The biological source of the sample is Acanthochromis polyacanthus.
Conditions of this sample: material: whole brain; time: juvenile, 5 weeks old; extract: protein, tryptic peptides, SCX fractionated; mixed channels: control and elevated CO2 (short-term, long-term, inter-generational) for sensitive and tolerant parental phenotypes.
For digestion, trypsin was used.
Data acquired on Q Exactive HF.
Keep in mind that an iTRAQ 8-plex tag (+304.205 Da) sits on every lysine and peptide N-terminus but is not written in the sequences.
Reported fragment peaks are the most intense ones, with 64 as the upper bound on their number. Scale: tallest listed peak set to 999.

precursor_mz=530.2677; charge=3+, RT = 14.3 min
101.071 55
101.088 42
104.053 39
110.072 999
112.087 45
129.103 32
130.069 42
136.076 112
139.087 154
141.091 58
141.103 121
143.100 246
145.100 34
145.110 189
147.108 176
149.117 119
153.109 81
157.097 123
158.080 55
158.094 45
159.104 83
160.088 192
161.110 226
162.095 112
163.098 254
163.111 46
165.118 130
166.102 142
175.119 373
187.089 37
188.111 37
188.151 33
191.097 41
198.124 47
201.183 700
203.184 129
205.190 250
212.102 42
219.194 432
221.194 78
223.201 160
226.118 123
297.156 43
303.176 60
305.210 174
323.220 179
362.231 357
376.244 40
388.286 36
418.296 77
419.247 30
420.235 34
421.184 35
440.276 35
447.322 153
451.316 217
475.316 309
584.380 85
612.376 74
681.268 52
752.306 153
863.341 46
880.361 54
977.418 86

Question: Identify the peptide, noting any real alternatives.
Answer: GIHPQAMEMDR
Estimated probability: 0.99

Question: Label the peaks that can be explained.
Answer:
Imm-H: 110.07
y1: 175.12
b1: 362.23
b2: 475.32
tag ion: 305.21
y6: 752.31
a2: 447.32
y8: 977.42
a3: 584.38
b3: 612.38
Imm-Q: 101.07
y7: 880.36
y5: 681.27
y7-17: 863.34
Imm-R-17: 112.09
y1-17: 158.09
int PQA: 297.16
Imm-M: 104.05
y3: 421.18
b5^2: 419.25

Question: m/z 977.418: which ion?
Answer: The peak at m/z 977.418 belongs to y8, i.e. the last 8 residues (PQAMEMDR), charge 1+.

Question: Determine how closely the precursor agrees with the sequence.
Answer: With a calculated m/z of 530.2674, the error comes to +0.5 ppm.

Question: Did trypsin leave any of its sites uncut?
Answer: No site was missed.

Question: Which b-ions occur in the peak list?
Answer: b1, b2, b3 and b5.